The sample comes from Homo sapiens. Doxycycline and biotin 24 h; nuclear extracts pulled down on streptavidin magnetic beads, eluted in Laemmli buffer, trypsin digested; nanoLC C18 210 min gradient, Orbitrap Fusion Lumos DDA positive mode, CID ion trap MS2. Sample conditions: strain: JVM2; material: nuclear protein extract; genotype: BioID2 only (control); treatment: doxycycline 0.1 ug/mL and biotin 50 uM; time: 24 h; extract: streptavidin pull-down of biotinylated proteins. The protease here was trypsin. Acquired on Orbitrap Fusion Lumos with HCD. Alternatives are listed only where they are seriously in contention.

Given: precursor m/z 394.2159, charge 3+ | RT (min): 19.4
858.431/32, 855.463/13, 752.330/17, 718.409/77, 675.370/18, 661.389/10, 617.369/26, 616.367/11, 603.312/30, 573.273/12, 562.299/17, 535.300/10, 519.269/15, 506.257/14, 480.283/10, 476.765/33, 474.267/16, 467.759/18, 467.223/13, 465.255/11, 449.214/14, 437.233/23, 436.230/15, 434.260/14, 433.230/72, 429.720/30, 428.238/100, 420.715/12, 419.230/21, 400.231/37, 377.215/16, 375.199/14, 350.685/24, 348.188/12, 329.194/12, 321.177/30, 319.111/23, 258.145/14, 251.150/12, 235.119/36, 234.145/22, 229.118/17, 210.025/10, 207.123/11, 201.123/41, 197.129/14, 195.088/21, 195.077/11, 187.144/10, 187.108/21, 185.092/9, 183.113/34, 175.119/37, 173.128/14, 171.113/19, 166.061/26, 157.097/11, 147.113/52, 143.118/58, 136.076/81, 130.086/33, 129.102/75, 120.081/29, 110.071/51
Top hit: LDPHGGGLLSSK (very strong, 99%)
Chemical formula: C51H85N15O17
Calculated mass: 1179.6248 Da
Precursor mass error: +0.9 ppm
Bonds covered: 8 of 11
Species: Homo sapiens
Neutral mass: 1179.626 Da
Annotation: {"428.238": "y9++", "718.409": "y8", "129.102": "y1-H2O", "147.113": "y1", "110.071": "Imm-H", "201.123": "a2", "476.765": "y10++", "130.086": "y1-NH3", "321.177": "y3", "234.145": "y2", "419.230": "y9-H2O++", "467.759": "y10-H2O++", "229.118": "b2", "519.269": "internal PHGGGL", "434.260": "y4", "855.463": "y9", "661.389": "y7"}